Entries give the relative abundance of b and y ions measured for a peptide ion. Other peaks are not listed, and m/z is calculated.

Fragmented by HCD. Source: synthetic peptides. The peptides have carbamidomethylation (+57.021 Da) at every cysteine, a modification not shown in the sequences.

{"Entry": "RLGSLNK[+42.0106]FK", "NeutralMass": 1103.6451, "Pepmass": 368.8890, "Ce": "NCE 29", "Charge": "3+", "peaks": {"147.113": [0.17, "y1"],"270.192": [0.07, "b2"],"294.181": [0.27, "y2"],"327.214": [0.20, "b3"],"406.243": [0.02, "b7^2"],"414.246": [1.00, "b4"],"464.287": [0.28, "y3"],"527.330": [0.13, "b5"],"578.330": [0.43, "y4"],"641.373": [0.08, "b6"]}}

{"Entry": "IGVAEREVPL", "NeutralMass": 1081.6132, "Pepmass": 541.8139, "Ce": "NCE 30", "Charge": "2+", "peaks": {"132.102": [0.06, "y1"],"171.113": [0.07, "b2"],"229.155": [1.00, "y2"],"270.181": [0.03, "b3"],"378.206": [0.01, "b7^2"],"427.740": [0.02, "b8^2"],"476.267": [0.01, "b9^2"],"613.367": [0.02, "y5"],"742.409": [0.04, "y6"],"755.405": [0.08, "b7"],"813.446": [0.13, "y7"],"854.473": [0.47, "b8"],"912.515": [0.05, "y8"],"969.536": [0.13, "y9"]}}

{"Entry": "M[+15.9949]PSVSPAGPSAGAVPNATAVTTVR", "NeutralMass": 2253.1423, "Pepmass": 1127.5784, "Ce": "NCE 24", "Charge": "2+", "peaks": {"245.095": [0.14, "b2"],"518.228": [0.43, "b5"],"575.351": [0.07, "y5"],"646.388": [0.07, "y6"],"686.318": [0.21, "b7"],"743.339": [0.14, "b8"],"747.436": [0.07, "y7"],"868.968": [1.00, "y19^2"],"912.484": [0.36, "y20^2"],"1005.534": [0.50, "y22^2"],"1029.569": [0.86, "y10"],"1126.520": [0.07, "b13"],"1128.637": [0.21, "y11"],"1199.674": [0.07, "y12"],"1225.588": [0.43, "b14"],"1256.696": [0.29, "y13"],"1327.733": [0.14, "y14"],"1511.818": [0.43, "y16"],"1568.839": [0.36, "y17"],"1736.929": [0.86, "y19"],"1823.961": [0.43, "y20"]}}

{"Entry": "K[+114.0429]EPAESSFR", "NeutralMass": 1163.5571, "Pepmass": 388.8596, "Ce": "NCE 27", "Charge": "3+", "peaks": {"175.119": [0.22, "y1"],"205.113": [0.03, "y3^2"],"235.124": [0.05, "b3^2"],"248.629": [0.04, "y4^2"],"322.187": [0.21, "y2"],"372.188": [0.52, "b2"],"397.196": [0.35, "y7^2"],"409.219": [0.36, "y3"],"469.241": [0.08, "b3"],"496.251": [1.00, "y4"],"540.278": [0.40, "b4"],"625.294": [0.70, "y5"],"669.320": [0.13, "b5"],"696.331": [0.30, "y6"],"793.384": [0.14, "y7"]}}

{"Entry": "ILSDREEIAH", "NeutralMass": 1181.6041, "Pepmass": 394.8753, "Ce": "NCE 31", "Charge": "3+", "peaks": {"156.077": [1.00, "y1"],"227.114": [0.16, "y2"],"227.175": [0.05, "b2"],"340.198": [0.02, "y3"],"377.696": [0.06, "y6^2"],"478.725": [0.39, "y8^2"],"535.267": [0.25, "y9^2"],"598.283": [0.02, "y5"],"843.421": [0.06, "b7"],"956.443": [0.01, "y8"]}}

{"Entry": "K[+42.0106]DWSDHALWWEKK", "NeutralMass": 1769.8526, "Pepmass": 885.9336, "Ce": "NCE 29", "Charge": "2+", "peaks": {"147.113": [0.26, "y1"],"275.208": [1.00, "y2"],"286.140": [0.69, "b2"],"404.250": [0.38, "y3"],"472.219": [0.34, "b3"],"559.251": [0.08, "b4"],"590.330": [0.65, "y4"],"650.328": [0.05, "y10^2"],"674.278": [0.26, "b5"],"743.367": [1.00, "y11^2"],"776.409": [0.46, "y5"],"800.881": [0.15, "y12^2"],"811.337": [0.34, "b6"],"812.881": [0.06, "b12^2"],"882.374": [0.57, "b7"],"889.493": [0.25, "y6"],"960.530": [0.34, "y7"],"995.458": [0.82, "b8"],"1097.589": [0.53, "y8"],"1181.537": [0.66, "b9"],"1212.616": [0.21, "y9"],"1299.648": [0.31, "y10"],"1367.617": [0.40, "b10"],"1485.727": [0.08, "y11"],"1496.659": [0.39, "b11"]}}

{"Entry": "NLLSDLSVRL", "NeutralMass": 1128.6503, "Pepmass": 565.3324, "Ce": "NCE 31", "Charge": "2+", "peaks": {"228.134": [0.35, "b2"],"288.203": [0.03, "y2"],"341.218": [0.20, "b3"],"387.271": [0.02, "y3"],"428.250": [0.01, "b4"],"474.303": [0.12, "y4"],"587.388": [0.24, "y5"],"702.414": [0.16, "y6"],"789.446": [1.00, "y7"],"902.531": [1.00, "y8"]}}

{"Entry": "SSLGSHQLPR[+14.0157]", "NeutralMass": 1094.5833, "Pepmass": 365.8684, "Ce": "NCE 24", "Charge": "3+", "peaks": {"175.071": [0.16, "b2"],"189.135": [0.03, "y1"],"286.187": [0.13, "y2"],"332.698": [0.34, "y5^2"],"376.214": [0.15, "y6^2"],"399.271": [0.14, "y3"],"404.725": [0.85, "y7^2"],"461.267": [1.00, "y8^2"],"504.783": [0.40, "y9^2"],"527.330": [0.25, "y4"],"664.389": [0.04, "y5"],"751.421": [0.02, "y6"],"808.442": [0.06, "y7"]}}

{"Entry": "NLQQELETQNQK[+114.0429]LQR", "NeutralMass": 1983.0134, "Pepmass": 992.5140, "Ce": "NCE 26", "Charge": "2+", "peaks": {"175.119": [0.20, "y1"],"303.178": [0.28, "y2"],"356.193": [0.28, "b3"],"416.262": [0.27, "y3"],"484.251": [0.19, "b4"],"613.294": [0.35, "b5"],"658.399": [0.14, "y4"],"726.378": [0.22, "b6"],"786.458": [0.15, "y5"],"855.421": [0.19, "b7"],"878.950": [0.43, "y13^2"],"900.501": [0.38, "y6"],"935.492": [0.44, "y14^2"],"956.468": [0.15, "b8"],"1028.560": [0.39, "y7"],"1129.607": [1.00, "y8"],"1258.650": [0.69, "y9"],"1371.734": [0.58, "y10"],"1500.776": [0.41, "y11"],"1628.835": [0.24, "y12"]}}

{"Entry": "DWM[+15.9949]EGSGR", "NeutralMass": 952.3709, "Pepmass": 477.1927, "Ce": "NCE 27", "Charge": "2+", "peaks": {"175.119": [0.02, "y1"],"232.140": [0.04, "y2"],"302.114": [0.29, "b2"],"319.172": [0.05, "y3"],"326.640": [0.17, "y6^2"],"376.194": [0.42, "y4"],"419.679": [0.13, "y7^2"],"449.149": [0.14, "b3"],"505.237": [0.72, "y5"],"578.192": [0.02, "b4"],"652.272": [1.00, "y6"]}}

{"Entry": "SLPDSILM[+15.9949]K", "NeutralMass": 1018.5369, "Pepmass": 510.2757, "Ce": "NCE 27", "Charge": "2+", "peaks": {"201.123": [0.10, "b2"],"294.148": [0.01, "y2"],"407.232": [0.02, "y3"],"410.218": [1.00, "y7^2"],"607.348": [0.05, "y5"],"722.375": [0.04, "y6"],"819.428": [0.29, "y7"]}}

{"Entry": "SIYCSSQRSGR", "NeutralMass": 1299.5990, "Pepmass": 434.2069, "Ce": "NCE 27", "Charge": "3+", "peaks": {"201.123": [0.06, "b2"],"389.202": [0.09, "y7^2"],"469.217": [0.26, "y8^2"],"550.749": [1.00, "y9^2"],"607.291": [0.02, "y10^2"]}}

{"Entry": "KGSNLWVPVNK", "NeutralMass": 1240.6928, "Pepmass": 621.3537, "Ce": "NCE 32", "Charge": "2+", "peaks": {"147.113": [0.17, "y1"],"186.124": [0.03, "b2"],"261.156": [0.65, "y2"],"273.156": [0.03, "b3"],"343.685": [0.04, "b6^2"],"360.224": [0.07, "y3"],"387.199": [0.03, "b4"],"393.219": [0.04, "b7^2"],"441.745": [0.03, "b8^2"],"457.277": [1.00, "y4"],"500.283": [0.11, "b5"],"556.345": [0.12, "y5"],"686.362": [0.14, "b6"],"742.425": [0.08, "y6"],"785.430": [0.57, "b7"],"855.509": [0.03, "y7"],"882.483": [0.04, "b8"],"981.552": [0.15, "b9"],"1056.584": [0.02, "y9"],"1095.595": [0.04, "b10"],"1113.605": [0.06, "y10"]}}